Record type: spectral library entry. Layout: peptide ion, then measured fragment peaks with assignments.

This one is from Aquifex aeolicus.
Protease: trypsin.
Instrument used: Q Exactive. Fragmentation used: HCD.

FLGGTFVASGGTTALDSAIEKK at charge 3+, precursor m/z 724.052
Mz = 159.092 I = 7,
Mz = 215.139 I = 6 label = internal-IE-CO,
Mz = 219.149 I = 6 label = internal-FV-CO,
Mz = 233.165 I = 100 label = a2,
Mz = 243.134 I = 9 label = internal-IE,
Mz = 247.144 I = 5 label = internal-FV,
Mz = 261.160 I = 27 label = b2,
Mz = 275.208 I = 9 label = y2,
Mz = 317.159 I = 6,
Mz = 318.183 I = 6 label = b3,
Mz = 345.156 I = 10,
Mz = 363.166 I = 10 label = internal-GGTF,
Mz = 404.251 I = 6 label = y3,
Mz = 434.246 I = 7,
Mz = 444.225 I = 8,
Mz = 458.242 I = 5 label = b5-H2O,
Mz = 462.235 I = 7,
Mz = 515.261 I = 5,
Mz = 675.404 I = 18 label = y6,
Mz = 689.363 I = 13 label = y14^2,
Mz = 690.334 I = 7,
Mz = 774.419 I = 16 label = y16^2,
Mz = 790.430 I = 18 label = y7,
Mz = 804.374 I = 7,
Mz = 805.375 I = 9,
Mz = 847.952 I = 13 label = y17^2,
Mz = 903.521 I = 17 label = y8,
Mz = 904.462 I = 8,
Mz = 926.987 I = 6 label = y19^2,
Mz = 946.492 I = 13 label = y20-H2O^2,
Mz = 955.497 I = 39 label = y20^2,
Mz = 974.553 I = 15 label = y9,
Mz = 1075.599 I = 13 label = y10,
Mz = 1090.520 I = 9,
Mz = 1176.649 I = 6 label = y11,
Mz = 1233.665 I = 11 label = y12,
Mz = 1290.693 I = 20 label = y13,
Mz = 1377.724 I = 29 label = y14,
Mz = 1448.760 I = 33 label = y15,
Mz = 1547.835 I = 6 label = y16
Assignment confidence: 99%

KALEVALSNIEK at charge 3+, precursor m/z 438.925
Mz = 171.112 I = 13,
Mz = 175.119 I = 13,
Mz = 185.128 I = 10,
Mz = 185.165 I = 11,
Mz = 187.071 I = 12,
Mz = 197.128 I = 12,
Mz = 202.082 I = 13,
Mz = 207.113 I = 92,
Mz = 231.113 I = 14,
Mz = 235.108 I = 40,
Mz = 246.181 I = 29,
Mz = 258.144 I = 18 label = y2-H2O,
Mz = 276.156 I = 12 label = y2,
Mz = 300.156 I = 11 label = internal-EVA,
Mz = 315.165 I = 11 label = internal-LSN,
Mz = 343.197 I = 10 label = y6-H2O^2,
Mz = 352.200 I = 13 label = y6^2,
Mz = 389.239 I = 11 label = y3,
Mz = 399.232 I = 18,
Mz = 432.244 I = 51,
Mz = 442.266 I = 40 label = b4,
Mz = 473.281 I = 10,
Mz = 479.261 I = 10,
Mz = 500.283 I = 10,
Mz = 503.280 I = 14 label = y4,
Mz = 528.279 I = 41,
Mz = 530.305 I = 97,
Mz = 531.296 I = 10,
Mz = 541.333 I = 39 label = b5,
Mz = 545.330 I = 55,
Mz = 590.314 I = 58 label = y5,
Mz = 602.389 I = 18,
Mz = 612.372 I = 35 label = b6,
Mz = 643.388 I = 80,
Mz = 656.336 I = 100,
Mz = 703.398 I = 32 label = y6,
Mz = 715.433 I = 17,
Mz = 725.859 I = 15,
Mz = 741.426 I = 19,
Mz = 769.416 I = 39
Assignment confidence: 99%